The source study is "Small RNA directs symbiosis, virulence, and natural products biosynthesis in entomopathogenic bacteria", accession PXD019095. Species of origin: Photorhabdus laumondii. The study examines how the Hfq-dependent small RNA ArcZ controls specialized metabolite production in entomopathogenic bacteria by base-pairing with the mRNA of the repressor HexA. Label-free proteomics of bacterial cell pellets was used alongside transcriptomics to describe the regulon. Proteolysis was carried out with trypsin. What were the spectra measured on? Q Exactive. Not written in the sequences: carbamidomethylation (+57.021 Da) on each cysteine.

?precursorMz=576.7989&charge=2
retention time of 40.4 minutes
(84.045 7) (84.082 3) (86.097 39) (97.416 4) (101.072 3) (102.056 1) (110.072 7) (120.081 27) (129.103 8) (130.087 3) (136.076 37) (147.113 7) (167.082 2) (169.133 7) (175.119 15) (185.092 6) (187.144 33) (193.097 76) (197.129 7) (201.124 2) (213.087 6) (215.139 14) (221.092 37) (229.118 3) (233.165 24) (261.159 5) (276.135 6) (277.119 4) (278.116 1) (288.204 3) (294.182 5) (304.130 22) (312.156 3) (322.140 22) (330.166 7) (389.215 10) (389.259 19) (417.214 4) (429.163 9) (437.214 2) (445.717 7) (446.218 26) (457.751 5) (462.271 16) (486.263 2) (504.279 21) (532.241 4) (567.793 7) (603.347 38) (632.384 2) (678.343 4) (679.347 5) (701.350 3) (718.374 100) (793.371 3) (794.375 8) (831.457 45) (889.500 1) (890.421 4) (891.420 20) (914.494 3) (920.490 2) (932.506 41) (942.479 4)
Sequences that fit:
  GYTLDVDTLR (confidence 99%)
Molecular formula: C50H81N13O18
Mass error: +0.9 ppm
Source protein: Serine--tRNA ligase (serS, Q7N6E7)
Organism: Photorhabdus laumondii
Measured neutral mass: 1151.583 Da
Stretches of unproven order: G1-Y2, D7-T8
Ion assignments:
- 86.097: immonium L/I
- 136.076: immonium Y
- 175.119: y1
- 187.144: int. TL-CO
- 193.097: a2
- 197.129: int. TL-H2O
- 201.124: int. LD-CO
- 215.139: int. TL
- 221.092: b2
- 229.118: int. LD
- 288.204: y2
- 304.130: b3-H2O
- 312.156: int. TLD-H2O
- 322.140: b3
- 330.166: int. TLD
- 417.214: b4-H2O
- 457.751: y8-H2O^2
- 486.263: y4-H2O
- 504.279: y4
- 532.241: b5-H2O
- 567.793: prec-H2O^2
- 603.347: y5
- 701.350: y6-NH3
- 718.374: y6
- 831.457: y7
- 914.494: y8-H2O
- 932.506: y8